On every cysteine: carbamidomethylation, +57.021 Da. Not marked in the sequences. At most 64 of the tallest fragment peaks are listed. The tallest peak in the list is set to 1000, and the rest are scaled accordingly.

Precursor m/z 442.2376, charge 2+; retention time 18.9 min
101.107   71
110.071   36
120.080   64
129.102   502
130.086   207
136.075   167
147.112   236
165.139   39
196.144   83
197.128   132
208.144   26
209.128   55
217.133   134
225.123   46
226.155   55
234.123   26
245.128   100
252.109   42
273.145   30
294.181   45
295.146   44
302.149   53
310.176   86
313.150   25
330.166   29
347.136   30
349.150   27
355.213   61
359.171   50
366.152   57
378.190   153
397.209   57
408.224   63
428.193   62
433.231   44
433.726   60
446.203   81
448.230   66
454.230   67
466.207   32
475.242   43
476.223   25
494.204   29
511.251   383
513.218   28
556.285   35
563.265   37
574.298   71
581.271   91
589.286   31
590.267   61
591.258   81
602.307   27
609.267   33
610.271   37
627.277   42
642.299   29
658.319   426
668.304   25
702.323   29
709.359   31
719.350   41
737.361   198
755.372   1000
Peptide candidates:
#1 KPFGGSYK	confident, 99%
Mods: none
Formula: C42H62N10O11
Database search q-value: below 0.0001
Source protein: YD repeat protein (Fjoh_0606, A5FMC0)
Marked peaks: {"a1": 101.107, "Imm-F": 120.080, "y1-H2O": 129.102, "y1-NH3": 130.086, "Imm-Y": 136.075, "y1": 147.112, "b2-H2O": 208.144, "b2-NH3": 209.128, "int. PF-CO": 217.133, "b2": 226.155, "int. PF": 245.128, "int. PFG": 302.149, "y2": 310.176, "int. FGGS": 349.150, "b3-H2O": 355.213, "int. PFGG": 359.171, "y7^2+": 378.190, "y3": 397.209, "prec-H2O^2+": 433.231, "prec-NH3^2+": 433.726, "int. PFGGS": 446.203, "y4": 454.230, "y5": 511.251, "b6-H2O": 556.285, "b6": 574.298, "int. PFGGSY": 609.267, "y6": 658.319, "b7-H2O": 719.350, "b7": 737.361, "y7": 755.372}

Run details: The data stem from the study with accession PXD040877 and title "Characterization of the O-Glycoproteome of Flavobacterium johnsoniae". Derived from Flavobacterium johnsoniae UW101. Recorded for this sample: strain: UW101; extract: SDS-PAGE gel bands, trypsin digest. Digestion of the proteins employed trypsin. Acquisition was done on Orbitrap Fusion Lumos.